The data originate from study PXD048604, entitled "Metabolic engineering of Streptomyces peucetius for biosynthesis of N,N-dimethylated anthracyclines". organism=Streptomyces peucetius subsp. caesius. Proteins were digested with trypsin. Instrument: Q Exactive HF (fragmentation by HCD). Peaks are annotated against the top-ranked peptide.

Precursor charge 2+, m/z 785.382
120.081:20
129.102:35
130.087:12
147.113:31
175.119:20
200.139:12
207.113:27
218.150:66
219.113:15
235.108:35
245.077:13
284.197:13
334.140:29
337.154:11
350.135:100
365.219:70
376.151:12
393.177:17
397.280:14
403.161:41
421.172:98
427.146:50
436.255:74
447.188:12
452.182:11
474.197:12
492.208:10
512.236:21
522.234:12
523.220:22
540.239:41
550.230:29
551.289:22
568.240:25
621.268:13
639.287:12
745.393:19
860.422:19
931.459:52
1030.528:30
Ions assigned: y1 +R at 175.119, y7 at 745.393, y8 +D at 860.422, y9 +A at 931.459, y10 +V at 1030.528, b4 at 427.146, internal IVA at 284.197
Candidates, best first:
* (pyro)-QAEDIVADANAKADR - 90%
Modified residues: cyclisation to pyroglutamate on the N-terminus
Molecular formula: C64H104N20O26
Theoretical neutral mass: 1568.7431 Da
Share of listed intensity explained: 17%
Bonds covered: 6 of 14
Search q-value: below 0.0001